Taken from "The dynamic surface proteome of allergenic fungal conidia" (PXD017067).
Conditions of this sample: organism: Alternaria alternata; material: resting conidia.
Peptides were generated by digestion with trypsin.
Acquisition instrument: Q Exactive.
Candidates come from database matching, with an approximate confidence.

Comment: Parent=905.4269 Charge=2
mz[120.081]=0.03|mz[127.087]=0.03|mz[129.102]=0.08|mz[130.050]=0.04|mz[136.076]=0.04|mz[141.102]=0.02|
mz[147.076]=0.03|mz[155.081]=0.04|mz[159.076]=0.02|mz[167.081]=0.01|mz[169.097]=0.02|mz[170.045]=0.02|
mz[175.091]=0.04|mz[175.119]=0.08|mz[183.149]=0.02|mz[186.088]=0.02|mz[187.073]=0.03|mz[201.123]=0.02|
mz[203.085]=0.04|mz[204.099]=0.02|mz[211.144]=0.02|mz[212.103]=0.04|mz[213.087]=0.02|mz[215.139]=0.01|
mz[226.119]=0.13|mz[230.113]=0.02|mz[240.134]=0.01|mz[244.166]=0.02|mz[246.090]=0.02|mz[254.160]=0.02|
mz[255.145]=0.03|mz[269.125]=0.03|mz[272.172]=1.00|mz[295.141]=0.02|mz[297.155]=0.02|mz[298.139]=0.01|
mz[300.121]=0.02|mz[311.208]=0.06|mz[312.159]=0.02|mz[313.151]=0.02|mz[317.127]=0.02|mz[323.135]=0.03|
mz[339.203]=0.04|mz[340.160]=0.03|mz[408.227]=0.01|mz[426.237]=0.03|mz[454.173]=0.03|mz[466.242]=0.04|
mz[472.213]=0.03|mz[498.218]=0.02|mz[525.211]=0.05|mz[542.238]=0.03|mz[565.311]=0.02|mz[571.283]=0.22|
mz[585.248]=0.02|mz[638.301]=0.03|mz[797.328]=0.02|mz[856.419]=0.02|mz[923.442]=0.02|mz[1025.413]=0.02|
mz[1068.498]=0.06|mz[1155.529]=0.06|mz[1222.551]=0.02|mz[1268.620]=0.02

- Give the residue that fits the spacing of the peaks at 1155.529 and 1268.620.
  The peaks are 113.091 apart, matching leucine or isoleucine (L/I) with residue mass 113.084.

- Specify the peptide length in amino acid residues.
  Residues: 18.

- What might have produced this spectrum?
  AMNPGAISPDVADPSDPR, probability 99%

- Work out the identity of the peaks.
  127.087 [internal PG-CO], 155.081 [internal PG], 159.076 [internal AD-CO], 175.091 [a2], 175.119 [y1], 187.073 [internal AD], 201.123 [internal IS], 203.085 [b2], 212.103 [internal NP], 213.087 [internal PD], 226.119 [internal PGA], 246.090 [internal MN], 254.160 [y2-H2O], 255.145 [y2-NH3], 269.125 [internal NPG], 272.172 [y2], 300.121 [internal SPD], 317.127 [b3], 339.203 [internal PGAI], 340.160 [internal NPGA], 426.237 [internal PGAIS], 454.173 [b5-NH3], 498.218 [internal PDVAD], 525.211 [b6-NH3], 542.238 [b6], 571.283 [y5], 638.301 [b7-NH3], 856.419 [y8], 1068.498 [y10], 1155.529 [y11], 1222.551 [b13-NH3], 1268.620 [y12]